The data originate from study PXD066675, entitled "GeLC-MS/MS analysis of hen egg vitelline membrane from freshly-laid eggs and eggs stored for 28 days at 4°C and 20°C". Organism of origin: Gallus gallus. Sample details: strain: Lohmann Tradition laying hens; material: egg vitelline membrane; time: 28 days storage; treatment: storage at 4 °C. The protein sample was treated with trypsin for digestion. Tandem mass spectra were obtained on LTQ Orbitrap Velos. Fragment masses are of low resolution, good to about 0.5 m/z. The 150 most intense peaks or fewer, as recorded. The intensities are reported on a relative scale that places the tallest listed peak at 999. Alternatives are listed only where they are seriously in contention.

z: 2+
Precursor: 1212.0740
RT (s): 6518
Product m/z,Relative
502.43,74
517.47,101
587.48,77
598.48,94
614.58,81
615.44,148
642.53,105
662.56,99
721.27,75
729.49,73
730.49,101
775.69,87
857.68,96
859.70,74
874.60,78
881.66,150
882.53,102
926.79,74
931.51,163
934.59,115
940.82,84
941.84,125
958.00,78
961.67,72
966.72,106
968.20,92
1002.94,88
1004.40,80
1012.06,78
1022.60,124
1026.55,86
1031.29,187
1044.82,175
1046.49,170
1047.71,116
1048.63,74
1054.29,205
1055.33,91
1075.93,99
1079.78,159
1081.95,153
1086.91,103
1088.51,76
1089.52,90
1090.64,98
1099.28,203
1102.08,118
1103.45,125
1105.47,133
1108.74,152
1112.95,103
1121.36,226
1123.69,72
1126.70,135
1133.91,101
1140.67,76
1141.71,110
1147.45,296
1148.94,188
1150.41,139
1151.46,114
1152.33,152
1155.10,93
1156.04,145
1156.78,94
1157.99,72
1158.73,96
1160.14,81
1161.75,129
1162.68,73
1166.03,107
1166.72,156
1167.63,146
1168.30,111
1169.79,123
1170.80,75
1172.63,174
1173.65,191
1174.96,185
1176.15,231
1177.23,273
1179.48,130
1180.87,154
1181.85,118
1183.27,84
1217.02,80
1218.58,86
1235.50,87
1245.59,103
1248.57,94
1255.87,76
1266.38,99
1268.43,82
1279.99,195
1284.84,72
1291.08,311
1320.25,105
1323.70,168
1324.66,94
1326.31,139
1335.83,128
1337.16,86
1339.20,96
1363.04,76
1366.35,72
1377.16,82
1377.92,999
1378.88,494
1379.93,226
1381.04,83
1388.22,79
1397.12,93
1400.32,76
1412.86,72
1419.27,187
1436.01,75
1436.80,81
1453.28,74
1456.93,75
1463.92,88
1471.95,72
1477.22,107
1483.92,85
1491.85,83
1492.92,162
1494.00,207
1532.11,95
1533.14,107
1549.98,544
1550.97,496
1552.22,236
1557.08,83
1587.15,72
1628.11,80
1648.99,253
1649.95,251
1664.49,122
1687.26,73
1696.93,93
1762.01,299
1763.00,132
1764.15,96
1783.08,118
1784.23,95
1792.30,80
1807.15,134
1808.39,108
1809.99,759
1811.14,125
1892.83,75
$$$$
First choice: C(+57.02)SDEAVLVGDGLSWGRFGPWSK
Match probability: 99%
Also possible: none in contention
Mods: carbamidomethylation on C1
Monoisotopic mass: 2422.1376 Da
Mass error: -1.7 ppm
Share of listed intensity explained: 24%
Backbone bonds with an ion: 9 of 21
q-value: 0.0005
From protein: Vitelline membrane outer layer protein 1 (VMO1, P41366)
Protein positions: 130-151
Taxon: Gallus gallus
Observed mass: 2422.133 Da
Residues the ladder does not order: C1-D3, E4-V6, G11-W14, G15-R16, F17-G18, P19-K22
Ion assignments: 517.47 -> y(4), 662.56 -> b(6), 721.27 -> y(6), 775.69 -> y(14) 2+ or b(7), 859.70 -> y(7)-H2O, 874.60 -> b(8), 931.51 -> b(9), 934.59 -> y(8), 1031.29 -> y(19) 2+, 1046.49 -> b(10), 1377.92 -> y(12), 1378.88 -> y(12) isotope, 1471.95 -> b(14)-H2O, 1492.92 -> y(13), 1549.98 -> y(14), 1550.97 -> y(14) isotope, 1648.99 -> y(15), 1649.95 -> y(15) isotope, 1762.01 -> y(16), 1763.00 -> y(16) isotope